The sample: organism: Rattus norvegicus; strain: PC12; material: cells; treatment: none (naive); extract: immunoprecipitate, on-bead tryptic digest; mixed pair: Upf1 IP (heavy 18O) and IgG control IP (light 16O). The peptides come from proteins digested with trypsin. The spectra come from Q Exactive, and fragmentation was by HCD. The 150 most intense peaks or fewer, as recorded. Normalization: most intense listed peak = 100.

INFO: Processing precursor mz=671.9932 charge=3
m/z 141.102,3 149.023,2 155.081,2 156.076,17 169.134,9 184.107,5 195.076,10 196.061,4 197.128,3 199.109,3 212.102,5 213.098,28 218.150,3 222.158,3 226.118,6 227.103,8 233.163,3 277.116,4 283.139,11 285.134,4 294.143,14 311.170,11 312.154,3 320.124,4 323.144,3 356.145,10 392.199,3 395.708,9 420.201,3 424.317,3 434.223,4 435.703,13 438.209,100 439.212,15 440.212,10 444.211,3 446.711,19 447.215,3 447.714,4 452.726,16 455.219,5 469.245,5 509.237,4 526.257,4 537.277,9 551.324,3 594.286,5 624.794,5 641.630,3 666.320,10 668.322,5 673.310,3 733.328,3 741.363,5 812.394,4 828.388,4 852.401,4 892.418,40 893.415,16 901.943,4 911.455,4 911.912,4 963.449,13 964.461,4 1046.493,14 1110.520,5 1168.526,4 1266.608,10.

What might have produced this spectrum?
NPVDEIVHFAPEEVPQGH (99%)

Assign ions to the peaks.
y1: 156.08
y2: 213.10
y4: 438.21
y5: 537.28
y6: 666.32
y8: 892.42
y8^2+: 446.71
y9: 963.45
y10: 1110.52
y15^2+: 852.40
y16^2+: 901.94
b2: 212.10
b3: 311.17
b6: 668.32
b8^2+: 452.73
b9^2+: 526.26
y3-H2O: 323.14
y4-H2O: 420.20
b2-NH3: 195.08
b3-NH3: 294.14
b8-NH3^2+: 444.21
a2: 184.11
internal PV-CO: 169.13
internal PV: 197.13
internal PE-CO: 199.11
internal PQ: 226.12
internal PE: 227.10
internal PQG: 283.14
internal HF: 285.13
internal PVD: 312.15
internal PEE: 356.15
y4 isotope: 439.21
y8^2+ isotope: 447.22
y8 isotope: 893.42
y9 isotope: 964.46

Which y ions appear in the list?
y1, y2, y4, y5, y6, y8, y9, y10, y15 and y16.